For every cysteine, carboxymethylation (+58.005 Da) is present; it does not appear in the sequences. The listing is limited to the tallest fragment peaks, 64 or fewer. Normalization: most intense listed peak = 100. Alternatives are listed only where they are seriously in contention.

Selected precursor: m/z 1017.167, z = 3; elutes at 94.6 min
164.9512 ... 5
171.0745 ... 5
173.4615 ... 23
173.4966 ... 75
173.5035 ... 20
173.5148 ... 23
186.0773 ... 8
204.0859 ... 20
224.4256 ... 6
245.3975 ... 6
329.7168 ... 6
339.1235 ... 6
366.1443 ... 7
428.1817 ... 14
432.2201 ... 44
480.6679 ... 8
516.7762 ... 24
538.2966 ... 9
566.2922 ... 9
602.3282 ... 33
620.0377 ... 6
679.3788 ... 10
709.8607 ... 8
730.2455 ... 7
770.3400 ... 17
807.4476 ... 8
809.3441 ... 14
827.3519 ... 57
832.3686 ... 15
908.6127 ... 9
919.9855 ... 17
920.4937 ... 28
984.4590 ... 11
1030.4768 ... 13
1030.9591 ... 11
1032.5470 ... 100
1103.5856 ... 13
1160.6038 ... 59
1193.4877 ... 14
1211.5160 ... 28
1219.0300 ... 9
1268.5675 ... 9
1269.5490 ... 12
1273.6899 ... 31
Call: GPSGEP(ox)GTAGP(ox)P(ox)GTP(ox)GPQGILGAP(ox)GFLGLP(ox)GSR (prob. 35%)
Measured neutral mass: 3048.479 Da
Peak annotations: 171.0745 -> internal P(ox)G | 428.1817 -> b5 | 432.2201 -> y4 | 516.7762 -> y10^2 | 566.2922 -> internal P(ox)GPQGI | 602.3282 -> y6 | 809.3441 -> b10-H2O | 827.3519 -> b10 | 919.9855 -> y19^2 | 920.4937 -> y19^2+i | 1032.5470 -> y10 | 1103.5856 -> y11 | 1160.6038 -> y12 | 1211.5160 -> b14 | 1273.6899 -> y13

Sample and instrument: Taxon: Sus scrofa. Experimental condition: material: small intestinal submucosa; treatment: decellularized (commercial). Digested with trypsin. Data acquired on Orbitrap Fusion.